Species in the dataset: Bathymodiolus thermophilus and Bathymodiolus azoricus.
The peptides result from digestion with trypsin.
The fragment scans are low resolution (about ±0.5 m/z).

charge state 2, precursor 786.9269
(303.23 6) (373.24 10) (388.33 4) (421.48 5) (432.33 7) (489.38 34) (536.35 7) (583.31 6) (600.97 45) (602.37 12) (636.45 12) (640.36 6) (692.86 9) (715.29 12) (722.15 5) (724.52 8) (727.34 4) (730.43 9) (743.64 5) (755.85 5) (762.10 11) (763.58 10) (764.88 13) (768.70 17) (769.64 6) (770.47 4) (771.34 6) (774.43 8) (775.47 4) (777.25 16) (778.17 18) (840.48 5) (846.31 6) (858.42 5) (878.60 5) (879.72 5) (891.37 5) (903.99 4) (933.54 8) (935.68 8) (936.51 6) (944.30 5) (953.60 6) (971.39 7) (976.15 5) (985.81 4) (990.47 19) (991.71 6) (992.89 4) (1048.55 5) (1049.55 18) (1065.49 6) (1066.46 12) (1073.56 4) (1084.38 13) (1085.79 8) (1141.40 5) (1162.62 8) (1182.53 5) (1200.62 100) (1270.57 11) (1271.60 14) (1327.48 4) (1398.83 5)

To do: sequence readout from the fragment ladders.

The precursor at m/z 786.9269, charge 2+, has a neutral mass of 1571.839 Da.

The y series goes from the C-terminus, and its starting value is water plus a proton (19.018):
y 303.23: +284.21 = a gap that fits F + H, or H + M(+15.99), or K/Q + R (order open)
y 432.33: +129.10 = E
y 489.38: +57.05 = G
y 602.37: +112.99 = L/I
y 715.29: +112.92 = L/I
y 846.31: +131.02 = M
y 933.54: +87.23 = S
y 990.47: +56.93 = G
y 1200.62: +210.15 = a gap that fits L/I + P (order open)
y 1271.60: +70.98 = A
Step from the final y ion to the whole peptide (MH+): 301.25 = a gap that fits D + W (order open)

b fragments, read from the N-terminus, starting with one proton (1.007):
b 373.24: +372.23 = perhaps W + W
b 583.31: +210.07 = a gap that fits L/I + P (order open)
b 640.36: +57.05 = G
b 727.34: +86.98 = S
b 858.42: +131.08 = M
b 971.39: +112.97 = L/I
b 1084.38: +112.99 = L/I
b 1270.57: +186.19 = a gap that fits W, or A + D, or E + G, or S + V (order open)
b 1327.48: +56.91 = G
b 1398.83: +71.35 = A
From the last b ion to the whole peptide (MH+, less water): 156.01 = R

That gives [301.25]A[210.07]GSMLLGEGAR; these steps do not settle the rest. L = Leu or Ile.

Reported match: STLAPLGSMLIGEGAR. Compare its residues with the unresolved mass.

STL weighs 301.164, for the gap of 301.25.
PL weighs 210.137, for the gap of 210.07.
Its calculated mass is 1571.834 Da, and the precursor gives 1571.839.

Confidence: very strong
What each peak is:
303.23 → y3
432.33 → y4
489.38 → y5
602.37 → y6
715.29 → y7
846.31 → y8
933.54 → y9
990.47 → y10
1200.62 → y12
600.97 → y12^2
1271.60 → y13
636.45 → y13^2
692.86 → y14^2
373.24 → b4
583.31 → b6
640.36 → b7
727.34 → b8
858.42 → b9
971.39 → b10
1084.38 → b11
1270.57 → b13
1327.48 → b14
1398.83 → b15
1182.53 → y12-18
840.48 → b9-18
953.60 → b10-18
1066.46 → b11-18
778.17 → precursor-18^2